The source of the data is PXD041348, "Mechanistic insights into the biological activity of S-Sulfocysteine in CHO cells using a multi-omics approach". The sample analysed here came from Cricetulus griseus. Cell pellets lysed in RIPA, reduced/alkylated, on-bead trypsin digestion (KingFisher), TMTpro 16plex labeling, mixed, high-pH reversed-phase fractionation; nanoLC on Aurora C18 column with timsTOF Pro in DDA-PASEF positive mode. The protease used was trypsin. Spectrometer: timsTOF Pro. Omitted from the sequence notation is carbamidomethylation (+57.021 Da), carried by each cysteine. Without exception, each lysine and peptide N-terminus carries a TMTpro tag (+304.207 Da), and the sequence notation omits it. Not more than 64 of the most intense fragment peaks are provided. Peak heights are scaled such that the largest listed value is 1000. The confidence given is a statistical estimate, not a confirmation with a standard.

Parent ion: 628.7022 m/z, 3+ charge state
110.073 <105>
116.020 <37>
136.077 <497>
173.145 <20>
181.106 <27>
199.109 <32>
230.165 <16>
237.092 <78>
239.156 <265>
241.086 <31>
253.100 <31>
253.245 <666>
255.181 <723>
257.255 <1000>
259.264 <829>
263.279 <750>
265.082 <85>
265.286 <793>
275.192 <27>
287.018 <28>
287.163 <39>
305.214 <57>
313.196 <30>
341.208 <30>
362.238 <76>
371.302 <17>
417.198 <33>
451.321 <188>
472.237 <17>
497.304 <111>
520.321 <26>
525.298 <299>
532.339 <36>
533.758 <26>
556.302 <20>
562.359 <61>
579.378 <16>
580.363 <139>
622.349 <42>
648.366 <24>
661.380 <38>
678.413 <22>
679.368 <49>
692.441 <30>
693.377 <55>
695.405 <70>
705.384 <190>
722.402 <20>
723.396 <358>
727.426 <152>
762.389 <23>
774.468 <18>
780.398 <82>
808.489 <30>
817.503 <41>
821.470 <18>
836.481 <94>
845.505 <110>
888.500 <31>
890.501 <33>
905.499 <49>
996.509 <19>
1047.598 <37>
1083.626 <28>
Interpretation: ASTESLAEVLQK, probable
PTMs: only the fixed ones
Chemical formula: C70[13C]14H144N16[15N]4O27
Calculated monoisotopic mass: 1883.0861 Da
Intensity explained: 5%
Cleavages seen: 4 of 11
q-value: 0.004
Measured neutral mass: 1883.085 Da
Residues whose order the peaks leave open: A1-E4, L6-L10
Peak labels: y1 = 451.321; y2 = 579.378; b4 = 693.377; b5 = 780.398; y2-NH3 = 562.359; b5-H2O = 762.389; whole tag = 305.214
Probably co-isolated: GYPTICYFEK (3+, m/z 629.34): b2 = 525.298; y2 = 580.363; b3 = 622.349; b4 = 723.396; y3 = 727.426; b5 = 836.481; b6 = 996.509